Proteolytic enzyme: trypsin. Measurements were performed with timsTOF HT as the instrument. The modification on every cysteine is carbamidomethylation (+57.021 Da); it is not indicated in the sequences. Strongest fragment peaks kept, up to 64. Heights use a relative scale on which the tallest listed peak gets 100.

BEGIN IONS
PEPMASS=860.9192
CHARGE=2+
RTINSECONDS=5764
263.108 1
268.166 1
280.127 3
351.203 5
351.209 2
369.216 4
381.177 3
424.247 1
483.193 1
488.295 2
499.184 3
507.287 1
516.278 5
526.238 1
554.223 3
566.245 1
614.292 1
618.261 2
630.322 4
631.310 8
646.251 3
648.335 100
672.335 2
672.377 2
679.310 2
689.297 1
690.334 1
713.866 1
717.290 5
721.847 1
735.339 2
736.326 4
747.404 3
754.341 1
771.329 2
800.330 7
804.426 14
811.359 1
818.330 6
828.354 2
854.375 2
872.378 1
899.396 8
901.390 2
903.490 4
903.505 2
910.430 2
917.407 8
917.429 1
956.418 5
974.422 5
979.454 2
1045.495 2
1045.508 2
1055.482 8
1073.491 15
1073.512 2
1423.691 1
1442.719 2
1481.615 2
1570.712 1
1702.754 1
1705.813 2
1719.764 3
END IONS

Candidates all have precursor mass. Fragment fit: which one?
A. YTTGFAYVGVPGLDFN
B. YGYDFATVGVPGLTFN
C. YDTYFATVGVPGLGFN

B, which is YGYDFATVGVPGLTFN. Number of matched b and y ions: 1 for A, 13 for B and 2 for C.

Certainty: 0.99
Peak identities:
280.127 → y(2)
381.177 → y(3)
648.335 → y(6)
747.404 → y(7)
804.426 → y(8)
903.490 → y(9)
499.184 → b(4)
646.251 → b(5)
717.290 → b(6)
818.330 → b(7)
917.407 → b(8)
974.422 → b(9)
1073.491 → b(10)
263.108 → y(2)-NH3
630.322 → y(6)-H2O
631.310 → y(6)-NH3
800.330 → b(7)-H2O
899.396 → b(8)-H2O
956.418 → b(9)-H2O
1055.482 → b(10)-H2O
1423.691 → b(14)-H2O
689.297 → a(6)
1045.495 → a(10)
268.166 → int(PGL)
369.216 → int(PGLT)
516.278 → int(PGLTF)